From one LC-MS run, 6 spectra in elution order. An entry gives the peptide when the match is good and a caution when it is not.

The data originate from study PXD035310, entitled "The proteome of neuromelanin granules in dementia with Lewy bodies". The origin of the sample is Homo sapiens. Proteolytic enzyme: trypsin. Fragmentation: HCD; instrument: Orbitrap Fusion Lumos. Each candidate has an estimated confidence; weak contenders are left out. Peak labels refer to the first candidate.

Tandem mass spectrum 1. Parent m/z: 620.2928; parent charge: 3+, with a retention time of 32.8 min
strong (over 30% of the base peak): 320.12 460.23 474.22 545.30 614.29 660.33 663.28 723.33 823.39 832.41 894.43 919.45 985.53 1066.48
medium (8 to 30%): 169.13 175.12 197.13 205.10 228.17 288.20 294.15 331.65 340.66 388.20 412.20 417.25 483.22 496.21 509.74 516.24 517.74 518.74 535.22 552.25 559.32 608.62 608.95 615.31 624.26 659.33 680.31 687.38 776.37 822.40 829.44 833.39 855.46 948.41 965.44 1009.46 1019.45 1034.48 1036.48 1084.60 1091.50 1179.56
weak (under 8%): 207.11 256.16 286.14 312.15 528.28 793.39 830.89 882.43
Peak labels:
175.12: y1
288.20: y2
417.25: y3
545.30: y4
660.33: y5
823.39: y6
412.20: y6++
894.43: y7
1009.46: y8
1066.48: y9
1179.56: y10
552.25: b5
680.31: b6
340.66: b6++
793.39: b7
965.44: b9
483.22: b9++
1036.48: b10
518.74: b10++
528.28: y4-NH3
535.22: b5-NH3
663.28: b6-NH3
331.65: b6-H2O++
776.37: b7-NH3
388.20: b7-H2O++
832.41: b8-H2O
833.39: b8-NH3
948.41: b9-NH3
474.22: b9-H2O++
1019.45: b10-NH3
509.74: b10-H2O++
614.29: p-H2O+++
286.14: int. LGD
Proposed peptides: {"QASH[+57.0215]AQLGDAYDQEIR": "medium"}

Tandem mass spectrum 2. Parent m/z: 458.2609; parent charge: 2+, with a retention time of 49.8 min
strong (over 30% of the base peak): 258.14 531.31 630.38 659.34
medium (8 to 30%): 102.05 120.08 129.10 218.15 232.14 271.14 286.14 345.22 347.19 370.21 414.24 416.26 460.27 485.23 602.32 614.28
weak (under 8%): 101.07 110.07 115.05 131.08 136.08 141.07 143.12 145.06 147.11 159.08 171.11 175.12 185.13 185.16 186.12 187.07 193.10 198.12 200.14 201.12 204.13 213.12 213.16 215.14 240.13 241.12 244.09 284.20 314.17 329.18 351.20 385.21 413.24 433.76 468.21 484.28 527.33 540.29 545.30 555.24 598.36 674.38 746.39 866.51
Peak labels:
147.11: y1
218.15: y2
347.19: y3
460.27: y4
531.31: y5
630.38: y6
286.14: b2
385.21: b3
129.10: y1-H2O
200.14: y2-H2O
201.12: y2-NH3
329.18: y3-H2O
145.06: a1
258.14: a2
143.12: int. VA-CO
171.11: int. VA
185.13: int. AI
185.16: int. LV-CO
213.16: int. LV
284.20: int. LVA
314.17: int. AIE
413.24: int. VAIE
102.05: imm(E)
Proposed peptides: {"[+57.0215]-DLVAIEAK": "medium", "D[+57.0215]LVAIEAK": "very low"}
Positional isomers that this scan does not fully resolve.

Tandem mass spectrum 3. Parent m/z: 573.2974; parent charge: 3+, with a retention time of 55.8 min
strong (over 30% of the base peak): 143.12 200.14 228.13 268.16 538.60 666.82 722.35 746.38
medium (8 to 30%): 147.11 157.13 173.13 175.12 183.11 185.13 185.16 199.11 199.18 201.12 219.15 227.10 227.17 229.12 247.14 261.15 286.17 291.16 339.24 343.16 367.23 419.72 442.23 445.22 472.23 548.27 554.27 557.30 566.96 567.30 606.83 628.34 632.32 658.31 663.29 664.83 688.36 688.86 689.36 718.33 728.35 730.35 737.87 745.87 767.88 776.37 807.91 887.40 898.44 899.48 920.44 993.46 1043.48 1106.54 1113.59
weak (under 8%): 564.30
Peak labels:
147.11: y1
1113.59: y10
557.30: y10++
606.83: y11++
688.36: y12++
745.87: y13++
228.13: b2
343.16: b3
201.12: y4-NH3++
658.31: b6-H2O
200.14: a2
688.86: y12++ iso1
689.36: y12++ iso2
Proposed peptides: {"NLDYVATSIH[+57.0215]EAVTK": "very low", "NLDYVATSIHE[+57.0215]AVTK": "very low"}
Positional isomers that this scan does not fully resolve.

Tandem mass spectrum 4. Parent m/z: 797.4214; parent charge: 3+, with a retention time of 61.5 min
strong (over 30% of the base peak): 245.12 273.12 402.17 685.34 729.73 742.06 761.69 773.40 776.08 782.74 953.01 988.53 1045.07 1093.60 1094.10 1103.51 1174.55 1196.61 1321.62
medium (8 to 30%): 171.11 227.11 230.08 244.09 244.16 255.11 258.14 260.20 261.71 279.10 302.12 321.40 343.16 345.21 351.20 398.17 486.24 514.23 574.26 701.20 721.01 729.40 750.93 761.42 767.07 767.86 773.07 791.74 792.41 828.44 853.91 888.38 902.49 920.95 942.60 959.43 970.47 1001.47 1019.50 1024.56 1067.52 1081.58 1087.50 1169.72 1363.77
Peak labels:
260.20: y2
942.60: y8
1169.72: y10
750.93: y13++
902.49: y16++
953.01: y17++
988.53: y18++
1045.07: y19++
1093.60: y20++
729.40: y20+++
302.12: b2
486.24: b4
514.23: b9++
351.20: b3-CH4SO
776.08: p-CH4SO+++
791.74: p-NH3+++
729.73: y20+++ iso1
1094.10: y20++ iso1
Proposed peptides: {"[+57.0215]-M[+15.9949]PLATSTDHGHNLQTVQLLIK": "fairly high"}
Explained intensity: 37%

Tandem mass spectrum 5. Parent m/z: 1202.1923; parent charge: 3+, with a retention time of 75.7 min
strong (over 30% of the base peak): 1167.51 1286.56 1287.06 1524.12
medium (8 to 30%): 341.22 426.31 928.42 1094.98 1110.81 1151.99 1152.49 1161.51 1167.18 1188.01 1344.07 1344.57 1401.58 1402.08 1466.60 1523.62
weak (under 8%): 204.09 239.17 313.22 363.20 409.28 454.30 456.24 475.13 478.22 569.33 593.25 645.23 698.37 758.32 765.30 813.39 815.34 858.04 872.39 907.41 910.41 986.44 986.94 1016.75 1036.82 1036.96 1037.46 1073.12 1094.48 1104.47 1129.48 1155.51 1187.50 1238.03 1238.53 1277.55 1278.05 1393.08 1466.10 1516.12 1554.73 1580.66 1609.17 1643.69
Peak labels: no ion series assigned
Proposed peptides: unknown

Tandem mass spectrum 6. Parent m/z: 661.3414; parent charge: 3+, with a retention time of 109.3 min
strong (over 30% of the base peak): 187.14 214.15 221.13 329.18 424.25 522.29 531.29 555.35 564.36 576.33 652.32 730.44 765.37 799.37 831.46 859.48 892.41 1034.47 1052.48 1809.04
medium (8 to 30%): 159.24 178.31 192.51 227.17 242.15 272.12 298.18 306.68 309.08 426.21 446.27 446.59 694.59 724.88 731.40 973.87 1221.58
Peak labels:
522.29: y4
765.37: y6
1052.48: y9
242.15: b2
329.18: b3
555.35: b5
831.46: b7
1034.47: y9-H2O
424.25: b4-H2O
214.15: a2
Proposed peptides: {"[+57.0215]-ALSILFEVGTEENLDFK": "low"}